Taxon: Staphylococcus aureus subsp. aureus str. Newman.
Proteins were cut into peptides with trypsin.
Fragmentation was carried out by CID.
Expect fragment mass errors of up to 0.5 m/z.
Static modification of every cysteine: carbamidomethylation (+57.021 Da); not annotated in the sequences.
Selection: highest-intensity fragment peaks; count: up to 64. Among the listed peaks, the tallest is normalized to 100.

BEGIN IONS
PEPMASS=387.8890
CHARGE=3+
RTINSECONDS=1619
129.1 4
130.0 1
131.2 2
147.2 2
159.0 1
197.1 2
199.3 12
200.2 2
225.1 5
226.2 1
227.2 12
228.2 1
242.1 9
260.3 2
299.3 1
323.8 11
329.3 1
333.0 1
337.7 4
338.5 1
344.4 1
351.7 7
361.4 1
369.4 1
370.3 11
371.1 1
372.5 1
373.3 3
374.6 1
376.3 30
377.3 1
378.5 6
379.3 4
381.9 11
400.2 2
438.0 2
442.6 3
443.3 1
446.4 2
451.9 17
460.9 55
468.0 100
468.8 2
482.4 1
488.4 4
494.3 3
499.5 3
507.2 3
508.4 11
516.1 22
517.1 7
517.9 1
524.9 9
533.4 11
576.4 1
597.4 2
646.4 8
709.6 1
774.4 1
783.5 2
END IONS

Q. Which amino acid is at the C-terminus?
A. K = lysine.

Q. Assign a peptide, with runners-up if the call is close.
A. LQHWHSLLK
Probability correct: 0.99
Other possibilities: none found

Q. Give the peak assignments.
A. 147.2 is y1, 373.3 is y3, 597.4 is y5, 460.9 is y7++, 524.9 is y8++, 242.1 is b2, 351.7 is b5++, 508.4 is b8++, 129.1 is y1-H2O, 225.1 is b2-NH3, 451.9 is b7++ or y7-H2O++, 516.1 is y8-H2O++ or y8-NH3++, 381.9 is p-H2O+++

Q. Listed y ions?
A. y1, y3, y5, y7 and y8.

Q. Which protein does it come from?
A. Hydrolase in agr operon (P55177), residues 177 to 185; the same sequence is also encoded elsewhere (other genes: 18).

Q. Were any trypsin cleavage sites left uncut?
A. None.

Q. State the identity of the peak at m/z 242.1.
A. The ion observed at m/z 242.1 is b2. It represents the first 2 residues (LQ), charge 1+.